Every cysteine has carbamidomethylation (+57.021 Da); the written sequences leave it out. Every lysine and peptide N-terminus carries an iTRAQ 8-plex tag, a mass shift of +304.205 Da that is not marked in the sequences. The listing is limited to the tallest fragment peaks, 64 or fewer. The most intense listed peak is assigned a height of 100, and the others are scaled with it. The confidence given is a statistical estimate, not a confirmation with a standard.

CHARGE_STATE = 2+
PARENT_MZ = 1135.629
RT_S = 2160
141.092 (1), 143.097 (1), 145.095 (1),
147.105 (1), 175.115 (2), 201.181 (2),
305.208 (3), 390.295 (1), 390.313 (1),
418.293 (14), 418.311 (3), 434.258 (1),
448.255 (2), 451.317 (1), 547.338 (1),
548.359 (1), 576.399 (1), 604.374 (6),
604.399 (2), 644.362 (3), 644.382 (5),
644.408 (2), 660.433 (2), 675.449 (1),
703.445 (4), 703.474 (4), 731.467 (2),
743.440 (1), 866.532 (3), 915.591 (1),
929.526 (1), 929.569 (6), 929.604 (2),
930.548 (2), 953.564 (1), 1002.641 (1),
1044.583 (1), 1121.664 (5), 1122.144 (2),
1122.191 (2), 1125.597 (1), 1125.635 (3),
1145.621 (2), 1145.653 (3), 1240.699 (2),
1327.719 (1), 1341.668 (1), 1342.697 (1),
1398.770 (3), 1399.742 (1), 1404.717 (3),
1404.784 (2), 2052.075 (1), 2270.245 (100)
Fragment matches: {"448.255": "y4", "644.382": "y6", "743.440": "y7", "929.526": "y9", "1044.583": "y10", "1145.621": "y11", "1404.717": "y14", "418.293": "b1", "604.374": "b2", "703.445": "b3", "1125.597": "b7", "1341.668": "b9", "390.295": "a1", "675.449": "a3"}
Peptide: IWVYSGDTDSVVPVTATR (confident)
Mods: only the fixed ones
Formula: C95[13C]7H160N25[15N]O32
Calculated mass: 2269.1897 Da
Explained intensity: 19%
Bonds covered: 10 of 17
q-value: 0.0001
Stretches of unproven order: S5-D7, S10-V11, P13-V14, T15-R18

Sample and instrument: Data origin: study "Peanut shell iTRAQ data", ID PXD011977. Origin (species): Arachis hypogaea. Experimental condition: run type: fraction series; material: shell; extract: high-pH reversed-phase peptide fraction; itraq channels: mixed treatment conditions. Proteolysis: trypsin. MS used: TripleTOF 5600.